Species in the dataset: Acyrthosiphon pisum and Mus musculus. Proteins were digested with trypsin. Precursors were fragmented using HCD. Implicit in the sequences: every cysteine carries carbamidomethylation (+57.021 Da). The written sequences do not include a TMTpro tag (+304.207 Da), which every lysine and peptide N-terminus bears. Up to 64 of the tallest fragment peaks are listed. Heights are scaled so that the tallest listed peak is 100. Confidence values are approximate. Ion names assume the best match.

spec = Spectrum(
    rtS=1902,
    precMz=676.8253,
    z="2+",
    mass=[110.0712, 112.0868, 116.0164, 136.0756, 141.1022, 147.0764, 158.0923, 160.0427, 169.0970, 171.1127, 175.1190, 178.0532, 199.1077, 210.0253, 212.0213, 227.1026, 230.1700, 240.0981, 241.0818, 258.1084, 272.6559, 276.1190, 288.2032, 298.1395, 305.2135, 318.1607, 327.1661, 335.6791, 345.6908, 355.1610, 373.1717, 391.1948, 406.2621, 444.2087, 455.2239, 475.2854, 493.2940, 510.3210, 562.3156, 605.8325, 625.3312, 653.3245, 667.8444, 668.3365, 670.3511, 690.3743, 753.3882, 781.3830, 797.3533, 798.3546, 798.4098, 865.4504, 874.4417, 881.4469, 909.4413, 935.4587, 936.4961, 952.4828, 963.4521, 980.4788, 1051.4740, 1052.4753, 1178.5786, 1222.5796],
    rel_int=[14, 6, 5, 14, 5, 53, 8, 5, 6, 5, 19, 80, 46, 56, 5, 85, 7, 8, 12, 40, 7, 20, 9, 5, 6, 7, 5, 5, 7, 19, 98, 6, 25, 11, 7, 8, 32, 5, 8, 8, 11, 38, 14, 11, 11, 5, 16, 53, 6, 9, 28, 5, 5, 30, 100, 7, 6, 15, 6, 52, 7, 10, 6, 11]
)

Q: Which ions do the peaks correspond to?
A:
mz,ion
141.1022,AP-CO internal
147.0764,y1
169.0970,AP internal
199.1077,PE-CO internal
227.1026,PE internal
258.1084,y2-H2O
276.1190,y2
298.1395,APE internal
305.2135,intact tag
355.1610,y3-H2O
373.1717,y3
406.2621,b1
444.2087,y4
475.2854,b2-H2O
493.2940,b2
625.3312,a3
653.3245,b3
753.3882,a4
781.3830,b4
881.4469,a5
909.4413,b5
952.4828,a6
963.4521,b6-NH3
980.4788,b6

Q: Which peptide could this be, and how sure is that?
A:
  TSCQQAPEQ: confident, 99%

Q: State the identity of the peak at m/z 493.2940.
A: The ion b2 accounts for m/z 493.2940: the first 2 residues (TS), charge 1+.

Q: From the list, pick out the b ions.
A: b1, b2, b3, b4, b5 and b6.

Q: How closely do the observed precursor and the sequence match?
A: We calculate m/z 676.8254, so the error is -0.2 ppm.

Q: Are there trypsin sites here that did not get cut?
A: There are none.